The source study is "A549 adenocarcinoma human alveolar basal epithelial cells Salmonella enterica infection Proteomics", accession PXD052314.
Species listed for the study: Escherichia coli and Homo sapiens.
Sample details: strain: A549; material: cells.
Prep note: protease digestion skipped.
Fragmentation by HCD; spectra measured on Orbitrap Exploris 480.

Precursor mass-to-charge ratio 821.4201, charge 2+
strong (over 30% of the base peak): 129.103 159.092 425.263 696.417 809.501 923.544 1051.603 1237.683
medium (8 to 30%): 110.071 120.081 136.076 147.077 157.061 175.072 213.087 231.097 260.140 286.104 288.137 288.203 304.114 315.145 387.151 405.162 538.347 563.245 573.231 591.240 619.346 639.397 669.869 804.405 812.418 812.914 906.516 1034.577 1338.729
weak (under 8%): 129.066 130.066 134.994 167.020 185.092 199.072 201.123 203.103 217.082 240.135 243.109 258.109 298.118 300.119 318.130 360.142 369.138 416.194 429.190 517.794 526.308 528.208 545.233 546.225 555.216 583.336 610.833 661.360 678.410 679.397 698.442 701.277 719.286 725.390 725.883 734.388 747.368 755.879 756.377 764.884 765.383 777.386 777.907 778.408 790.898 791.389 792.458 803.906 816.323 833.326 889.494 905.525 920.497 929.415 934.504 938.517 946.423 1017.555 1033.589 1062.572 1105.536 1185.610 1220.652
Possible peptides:
- SSETWQNLGTLHRL, probability 0.99
Calculated mass: 1640.8271 Da; Explained intensity: 80%; Bonds covered: 13 of 13; From protein: Putative protein-lysine deacylase ABHD14B (ABHD14B, Q96IU4); Observed mass: 1640.826 Da; Order not shown by the fragments: none
Peak annotations: 696.417 [y6]; 923.544 [y8]; 1051.603 [y9]; 809.501 [y7]; 1237.683 [y10]; 425.263 [y3]; 159.092 [W immonium]; 405.162 [b4]; 288.203 [y2]; 286.104 [b3-18]; 387.151 [b4-18]; 573.231 [b5-18]; 538.347 [y4]; 1034.577 [y9-17]; 175.072 [b2]; 812.914 [p-17^2]; 110.071 [H immonium]; 639.397 [y5]; 304.114 [b3]; 1338.729 [y11]; 157.061 [b2-18]; 288.137 [TW internal]; 563.245 [a5]; 147.077 [a2]; 669.869 [y11^2]; 619.346 [y10^2]; 812.418 [p-18^2]; 213.087 [ET-18 internal]; 315.145 [WQ internal]; 906.516 [y8-17]; 231.097 [ET internal]; 260.140 [TW-28 internal]; 591.240 [b5]; 946.423 [b8]; 545.233 [ETWQ internal]; 756.377 [b13^2 M+1]; 679.397 [y6-17]; 755.879 [b13^2]; 734.388 [y12^2]; 610.833 [y10-17^2]; 1033.589 [y9-18]; 661.360 [y11-17^2]; 517.794 [y9-17^2]; 416.194 [TWQ internal]; 1220.652 [y10-17]; 199.072 [SE-18 internal]; 526.308 [y9^2]; 678.410 [y6-18]; 725.390 [y12-18^2]; 778.408 [y13^2 M+1]; 318.130 [SET internal]; 300.119 [SET-18 internal]; 217.082 [SE internal]; 747.368 [b13-17^2]; 777.907 [y13^2]; 243.109 [QN internal]; 725.883 [y12-17^2]; 429.190 [WQN internal]; 203.103 [ET-28 internal]; 816.323 [b7-17]; 905.525 [y8-18]